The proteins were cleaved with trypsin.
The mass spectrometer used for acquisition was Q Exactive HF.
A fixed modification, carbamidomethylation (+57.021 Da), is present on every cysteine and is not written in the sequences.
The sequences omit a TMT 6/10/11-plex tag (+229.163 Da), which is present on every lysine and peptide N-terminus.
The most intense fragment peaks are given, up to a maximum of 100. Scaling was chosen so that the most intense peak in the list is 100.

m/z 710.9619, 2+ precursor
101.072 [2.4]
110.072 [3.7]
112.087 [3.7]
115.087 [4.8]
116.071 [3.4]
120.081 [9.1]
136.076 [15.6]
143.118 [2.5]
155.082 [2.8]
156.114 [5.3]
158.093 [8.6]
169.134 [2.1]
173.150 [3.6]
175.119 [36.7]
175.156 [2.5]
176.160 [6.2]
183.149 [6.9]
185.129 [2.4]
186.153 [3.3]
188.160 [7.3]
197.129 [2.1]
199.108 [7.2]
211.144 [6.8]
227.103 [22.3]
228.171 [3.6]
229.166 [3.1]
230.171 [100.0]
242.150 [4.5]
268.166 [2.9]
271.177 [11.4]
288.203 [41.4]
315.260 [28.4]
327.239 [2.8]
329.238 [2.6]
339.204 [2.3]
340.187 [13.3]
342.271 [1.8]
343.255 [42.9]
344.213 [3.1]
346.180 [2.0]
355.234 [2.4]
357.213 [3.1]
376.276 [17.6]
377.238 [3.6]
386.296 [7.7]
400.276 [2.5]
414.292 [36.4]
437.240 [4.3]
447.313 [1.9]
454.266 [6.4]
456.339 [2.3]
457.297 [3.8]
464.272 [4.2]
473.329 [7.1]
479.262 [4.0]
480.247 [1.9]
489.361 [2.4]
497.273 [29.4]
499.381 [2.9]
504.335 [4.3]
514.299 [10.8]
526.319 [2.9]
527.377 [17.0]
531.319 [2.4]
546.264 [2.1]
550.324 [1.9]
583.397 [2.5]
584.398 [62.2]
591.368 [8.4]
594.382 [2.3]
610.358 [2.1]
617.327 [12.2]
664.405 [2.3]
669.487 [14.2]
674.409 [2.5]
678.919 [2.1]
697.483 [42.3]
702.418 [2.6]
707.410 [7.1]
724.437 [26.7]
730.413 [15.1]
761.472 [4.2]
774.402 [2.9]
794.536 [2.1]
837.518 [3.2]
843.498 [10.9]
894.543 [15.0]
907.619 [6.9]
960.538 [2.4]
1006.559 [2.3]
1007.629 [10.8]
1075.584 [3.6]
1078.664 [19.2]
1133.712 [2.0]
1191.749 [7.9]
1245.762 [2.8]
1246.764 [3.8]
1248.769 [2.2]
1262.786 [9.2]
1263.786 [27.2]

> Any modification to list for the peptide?
No, nothing to report.

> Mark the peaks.
175.119,y1
288.203,y2
514.299,y4
724.437,y6
837.518,y7
894.543,y8
1007.629,y9
1078.664,y10
343.255,b1
414.292,b2
527.377,b3
584.398,b4
697.483,b5
794.536,b6
907.619,b7
1133.712,b9
158.093,y1-NH3
271.177,y2-NH3
497.273,y4-NH3
610.358,y5-NH3
707.410,y6-NH3
531.319,y10-NH3++
315.260,a1
386.296,a2
499.381,a3
669.487,a5
183.149,internal IP-CO
185.129,internal AL
199.108,internal PE-CO
211.144,internal IP
227.103,internal PE
242.150,internal ALG
268.166,internal GIP
340.187,internal LPE
355.234,internal ALGI
437.240,internal PLPE
550.324,internal PLPEL
112.087,Imm-R-NH3
230.171,tag ion

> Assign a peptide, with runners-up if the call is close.
LALGIPLPELR [0.95] or IALGLPIPEIR [0.05]

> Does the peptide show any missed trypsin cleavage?
Zero missed sites.

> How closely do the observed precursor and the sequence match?
Calculation gives m/z 710.9581, hence an error of +5.4 ppm.